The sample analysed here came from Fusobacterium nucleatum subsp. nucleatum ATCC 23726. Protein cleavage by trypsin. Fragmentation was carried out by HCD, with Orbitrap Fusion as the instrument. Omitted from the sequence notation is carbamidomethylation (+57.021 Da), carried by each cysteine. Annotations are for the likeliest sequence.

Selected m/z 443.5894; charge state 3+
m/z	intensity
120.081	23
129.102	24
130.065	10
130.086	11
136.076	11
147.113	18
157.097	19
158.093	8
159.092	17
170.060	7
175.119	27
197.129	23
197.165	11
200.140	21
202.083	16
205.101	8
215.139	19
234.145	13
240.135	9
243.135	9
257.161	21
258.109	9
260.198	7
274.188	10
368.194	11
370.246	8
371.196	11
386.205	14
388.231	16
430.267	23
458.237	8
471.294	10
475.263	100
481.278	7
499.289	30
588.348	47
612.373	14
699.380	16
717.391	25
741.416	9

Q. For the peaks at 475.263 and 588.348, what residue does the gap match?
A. It works out to 113.085, which fits leucine or isoleucine (L/I) (residue mass 113.084).

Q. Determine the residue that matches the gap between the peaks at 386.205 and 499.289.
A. Here the gap is 113.084, a match for leucine or isoleucine (L/I) with its residue mass of 113.084.

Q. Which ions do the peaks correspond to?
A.
- b2-H2O++, 120.081
- y1-NH3, 158.093
- y1, 175.119
- int. SN, 202.083
- int. EI-CO, 215.139
- b2-NH3, 240.135
- int. EI, 243.135
- b2, 257.161
- int. QE, 258.109
- y2, 274.188
- b3-H2O, 368.194
- int. QEI, 371.196
- b3, 386.205
- y3, 388.231
- y4-NH3, 458.237
- a4, 471.294
- y4, 475.263
- b4-H2O, 481.278
- b4, 499.289
- y5, 588.348
- b5, 612.373
- y6-H2O, 699.380
- y6, 717.391
- b6, 741.416

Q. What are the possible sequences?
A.
1) KQEILEISNVR, confident, 99%

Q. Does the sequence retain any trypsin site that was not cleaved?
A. The sequence shows 1: after K1.

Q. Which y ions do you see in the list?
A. y1, y2, y3, y4, y5 and y6.

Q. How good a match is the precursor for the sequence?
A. Referenced to the computed m/z of 443.5893, the error is +0.3 ppm.